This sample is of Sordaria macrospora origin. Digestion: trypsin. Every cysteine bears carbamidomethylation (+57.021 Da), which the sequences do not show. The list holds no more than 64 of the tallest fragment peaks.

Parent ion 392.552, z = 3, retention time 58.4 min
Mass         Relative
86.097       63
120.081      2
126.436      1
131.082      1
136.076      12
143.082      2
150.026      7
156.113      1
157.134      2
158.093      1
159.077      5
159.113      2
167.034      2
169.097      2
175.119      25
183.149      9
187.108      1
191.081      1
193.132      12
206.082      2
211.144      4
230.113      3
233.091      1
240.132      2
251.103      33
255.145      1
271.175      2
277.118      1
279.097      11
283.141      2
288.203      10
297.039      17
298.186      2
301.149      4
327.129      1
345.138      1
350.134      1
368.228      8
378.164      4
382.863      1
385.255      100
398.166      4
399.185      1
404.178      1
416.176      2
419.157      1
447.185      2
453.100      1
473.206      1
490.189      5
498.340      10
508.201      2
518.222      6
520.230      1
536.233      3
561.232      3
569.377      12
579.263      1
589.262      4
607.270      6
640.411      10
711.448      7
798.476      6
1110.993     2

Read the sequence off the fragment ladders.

Neutral mass 1174.634 Da (precursor m/z 392.552, 3+).

y ladder from the C-terminus, baseline water + proton = 19.018:
y1 175.119: +156.101 = R
y2 288.203: +113.084 = L/I
y3 385.255: +97.052 = P
y4 498.340: +113.085 = L/I
y5 569.377: +71.037 = A
y6 640.411: +71.034 = A
y7 711.448: +71.037 = A
y8 798.476: +87.028 = S
What remains between the final y ion and the whole peptide (MH+)? 377.17 = an unassigned stretch

b series, read from the N-terminus, beginning at a proton (1.007):
b2 279.097: +278.090 = a gap consistent with D + Y, or F + M, or M + M(+15.99)
b3 378.164: +99.067 = V
b5 536.233: +158.069 = a gap consistent with A + S, or G + T
b6 607.270: +71.037 = A

Putting the steps together: [gap 278.090]VSAAALPLR. This is not a full sequence. Any L could be I.

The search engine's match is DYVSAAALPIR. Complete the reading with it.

278.090 Da is DY, whose residues add up to 278.090.
The peptide's calculated mass is 1174.635 Da.

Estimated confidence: 99%
Peaks accounted for: 86.097 = immonium L/I, 131.082 = int(SA-CO), 136.076 = immonium Y, 143.082 = int(AA), 158.093 = y1-NH3+, 159.077 = int(SA), 159.113 = int(VS-CO), 169.097 = int(VS-H2O), 175.119 = y1+, 183.149 = int(LP-CO), 187.108 = int(VS), 193.132 = y3++, 211.144 = int(LP), 230.113 = int(SAA), 251.103 = a2+, 271.175 = y2-NH3+, 279.097 = b2+, 288.203 = y2+, 301.149 = int(SAAA), 368.228 = y3-NH3+, 378.164 = b3+, 385.255 = y3+, 447.185 = b4-H2O+, 498.340 = y4+, 518.222 = b5-H2O+, 536.233 = b5+, 569.377 = y5+, 589.262 = b6-H2O+, 607.270 = b6+, 640.411 = y6+, 711.448 = y7+, 798.476 = y8+